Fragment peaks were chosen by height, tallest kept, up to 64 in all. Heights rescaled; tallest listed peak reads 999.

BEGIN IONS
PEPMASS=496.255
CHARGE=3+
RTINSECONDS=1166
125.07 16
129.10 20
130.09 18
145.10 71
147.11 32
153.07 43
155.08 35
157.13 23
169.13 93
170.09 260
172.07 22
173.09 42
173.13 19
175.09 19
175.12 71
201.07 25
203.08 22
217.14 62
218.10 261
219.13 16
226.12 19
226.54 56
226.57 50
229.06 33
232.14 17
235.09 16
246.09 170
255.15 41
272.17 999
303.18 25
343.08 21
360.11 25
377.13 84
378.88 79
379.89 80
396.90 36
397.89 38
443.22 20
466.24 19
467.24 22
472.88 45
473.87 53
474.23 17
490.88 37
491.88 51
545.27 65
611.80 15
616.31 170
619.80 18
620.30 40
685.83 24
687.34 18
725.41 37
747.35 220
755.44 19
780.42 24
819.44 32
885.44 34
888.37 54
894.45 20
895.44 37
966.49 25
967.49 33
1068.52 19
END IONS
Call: IADVEQEAARQEK
Estimated confidence: 0.60
Alternative assignments: nothing close
Fragment ions:
- y1-H2O, 129.10
- y1-NH3, 130.09
- y1, 147.11
- a2, 157.13
- y12(2+), 687.34
Probable co-eluting peptide: NMMAASDPR, 2+, precursor 496.72. Ions: y1 175.12, b2 246.09, y2 272.17, b3 377.13, y4 474.23, y5 545.27, y6 616.31, y7 747.35

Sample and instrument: The sample was prepared from Fomitopsis pinicola. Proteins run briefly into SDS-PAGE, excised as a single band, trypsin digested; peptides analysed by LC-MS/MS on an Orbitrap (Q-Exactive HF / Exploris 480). Peptides were produced with trypsin as the protease. For these measurements the instrument was Orbitrap Exploris 480.